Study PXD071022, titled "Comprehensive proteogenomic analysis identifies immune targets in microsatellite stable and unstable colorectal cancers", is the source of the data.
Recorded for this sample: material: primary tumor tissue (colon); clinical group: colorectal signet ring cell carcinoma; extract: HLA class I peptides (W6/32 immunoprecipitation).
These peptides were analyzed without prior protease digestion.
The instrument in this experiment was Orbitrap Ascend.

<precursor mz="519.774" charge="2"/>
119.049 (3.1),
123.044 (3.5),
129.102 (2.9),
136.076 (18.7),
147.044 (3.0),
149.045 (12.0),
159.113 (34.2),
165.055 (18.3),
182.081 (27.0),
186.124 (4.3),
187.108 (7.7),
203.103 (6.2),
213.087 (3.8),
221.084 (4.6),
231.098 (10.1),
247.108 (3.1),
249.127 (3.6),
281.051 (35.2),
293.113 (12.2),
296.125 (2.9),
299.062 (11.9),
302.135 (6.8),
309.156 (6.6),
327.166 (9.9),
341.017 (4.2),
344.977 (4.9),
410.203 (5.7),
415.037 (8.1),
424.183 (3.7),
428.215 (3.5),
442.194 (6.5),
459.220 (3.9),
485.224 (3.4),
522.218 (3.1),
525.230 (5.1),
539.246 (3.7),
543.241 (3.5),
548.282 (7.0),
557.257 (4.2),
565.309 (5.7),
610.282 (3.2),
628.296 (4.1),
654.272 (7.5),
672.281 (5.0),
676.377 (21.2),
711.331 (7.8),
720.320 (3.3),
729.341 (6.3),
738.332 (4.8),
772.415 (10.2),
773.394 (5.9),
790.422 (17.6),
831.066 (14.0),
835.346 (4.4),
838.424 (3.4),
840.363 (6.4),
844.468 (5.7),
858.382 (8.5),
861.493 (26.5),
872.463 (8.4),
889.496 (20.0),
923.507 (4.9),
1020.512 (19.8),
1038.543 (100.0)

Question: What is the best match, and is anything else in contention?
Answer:
1. DRIYKNVM (99%)

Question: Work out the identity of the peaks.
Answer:
Y immonium	136.08
y2	249.13
b4	548.28
b5	676.38
b6-H2O	772.42
b6-NH3	773.39
b6	790.42
a7	861.49
b7-NH3	872.46
b7	889.50
y7	923.51
p	1038.54
Probably co-isolated: SVDPTQTEY/2 at m/z 520.23, with y1 182.08, b2 187.11, b3 302.14, b6 628.30, b7 729.34, y6 738.33, b8 858.38